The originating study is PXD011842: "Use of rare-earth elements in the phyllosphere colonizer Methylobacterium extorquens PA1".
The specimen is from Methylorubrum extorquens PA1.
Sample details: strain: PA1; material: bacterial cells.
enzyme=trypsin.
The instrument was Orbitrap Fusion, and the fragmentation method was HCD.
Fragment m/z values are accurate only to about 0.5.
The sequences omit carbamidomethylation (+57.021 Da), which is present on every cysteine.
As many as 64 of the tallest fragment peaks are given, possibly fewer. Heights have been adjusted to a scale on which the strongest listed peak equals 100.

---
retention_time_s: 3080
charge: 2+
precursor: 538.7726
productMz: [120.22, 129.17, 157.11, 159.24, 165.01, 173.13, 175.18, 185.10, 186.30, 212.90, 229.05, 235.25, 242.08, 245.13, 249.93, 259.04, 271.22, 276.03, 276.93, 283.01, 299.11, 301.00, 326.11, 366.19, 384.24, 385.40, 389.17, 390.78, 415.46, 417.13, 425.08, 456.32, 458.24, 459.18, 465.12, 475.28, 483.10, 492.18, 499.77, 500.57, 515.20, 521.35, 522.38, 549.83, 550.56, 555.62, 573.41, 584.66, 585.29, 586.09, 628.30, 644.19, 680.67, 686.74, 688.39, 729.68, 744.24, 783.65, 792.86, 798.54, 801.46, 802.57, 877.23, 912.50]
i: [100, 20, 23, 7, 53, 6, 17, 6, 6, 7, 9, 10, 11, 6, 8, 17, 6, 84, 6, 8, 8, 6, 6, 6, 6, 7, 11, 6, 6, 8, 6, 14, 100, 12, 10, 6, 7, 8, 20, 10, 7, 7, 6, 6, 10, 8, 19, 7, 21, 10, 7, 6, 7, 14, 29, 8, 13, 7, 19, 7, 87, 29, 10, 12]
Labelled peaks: 157.11 -> y1-H2O | 175.18 -> y1 | 245.13 -> y2-NH3 | 259.04 -> b2-NH3 | 276.03 -> b2 | 389.17 -> b3 | 458.24 -> y4 | 459.18 -> y4 13C | 573.41 -> y5 | 688.39 -> y6 | 798.54 -> b7-NH3 | 801.46 -> y7 | 802.57 -> y7 13C | 912.50 -> y8-NH3
Proposed sequence: FQLDDPVSR
Match confidence: 99%
PTMs: none | Theoretical neutral mass: 1075.5298 Da | Mass error: +0.8 ppm | Share of listed intensity explained: 44% | Cleavages seen: 5 of 8 | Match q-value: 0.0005 | Protein: Serine hydrolase (BK022_05335, A0A1S1PA49) | Location: 92-100 | Protein's organism: Methylorubrum extorquens | Precursor neutral mass: 1075.531 Da | Residues the ladder does not order: F1-Q2, P6-S8